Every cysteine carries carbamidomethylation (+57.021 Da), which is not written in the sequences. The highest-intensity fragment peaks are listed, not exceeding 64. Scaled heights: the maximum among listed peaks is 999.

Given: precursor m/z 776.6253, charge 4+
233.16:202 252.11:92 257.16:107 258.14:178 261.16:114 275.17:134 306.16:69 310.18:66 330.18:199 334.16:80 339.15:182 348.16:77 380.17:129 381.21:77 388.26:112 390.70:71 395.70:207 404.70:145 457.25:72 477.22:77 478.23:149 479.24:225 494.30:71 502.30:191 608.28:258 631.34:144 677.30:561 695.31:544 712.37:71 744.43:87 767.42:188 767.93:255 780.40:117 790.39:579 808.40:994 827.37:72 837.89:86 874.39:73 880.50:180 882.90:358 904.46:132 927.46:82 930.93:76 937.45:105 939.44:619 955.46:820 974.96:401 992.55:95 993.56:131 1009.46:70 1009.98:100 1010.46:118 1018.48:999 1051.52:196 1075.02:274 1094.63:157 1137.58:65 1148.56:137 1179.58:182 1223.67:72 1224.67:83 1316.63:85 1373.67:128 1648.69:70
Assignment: HNQVESIFLSAID(-h2o)MYGHQFCIENLQK
Match probability: 85%
Modified residues: dehydration on D13
Error: +0.9 ppm
Intensity explained: 81%
Backbone bonds with an ion: 21 of 25
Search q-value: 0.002
Protein match: Acetyl-CoA carboxylase 1 (ACACA, Q13085)
Residues whose order the peaks leave open: H1-N2, D13-Y15, Q25-K26
Peak annotations: 275.17 y2 +QK, 388.26 y3 +L, 502.30 y4 +N, 631.34 y5 +E, 744.43 y6 +I, 904.46 y7 +C, 1051.52 y8 +F, 1179.58 y9 +Q, 1316.63 y10 +H, 1373.67 y11 +G, 882.90 y14++ +D(-h2o)MY, 939.44 y15++ +I, 974.96 y16++ +A, 1018.48 y17++ +S, 1075.02 y18++ +L, 1148.56 y19++ +F, 252.11 b2 +HN, 380.17 b3 +Q, 479.24 b4 +V, 608.28 b5 +E, 695.31 b6 +S, 348.16 b6++, 808.40 b7 +I, 404.70 b7++, 955.46 b8 +F, 478.23 b8++, 257.16 y2-H2O, 258.14 y2-NH3, 874.39 y14-NH3++, 930.93 y15-NH3++, 1009.46 y17-H2O++, 677.30 b6-H2O, 339.15 b6-H2O++, 790.39 b7-H2O, 395.70 b7-H2O++, 937.45 b8-H2O, 1137.58 b10-H2O, 780.40 a7, 927.46 a8, 233.16 int. IF-CO, 261.16 int. IF

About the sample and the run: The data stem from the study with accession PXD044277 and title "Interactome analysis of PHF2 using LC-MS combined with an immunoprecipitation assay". The sample was prepared from Homo sapiens. Conditions of this sample: strain: HepG2; material: cells; genotype: overexpression of Flag/SBP-tagged PHF2; extract: streptavidin affinity pull-down; treatment: bait: Flag/SBP-PHF2. The proteins had been digested by trypsin. The measurements used Q Exactive as the mass spectrometer and HCD for fragmentation.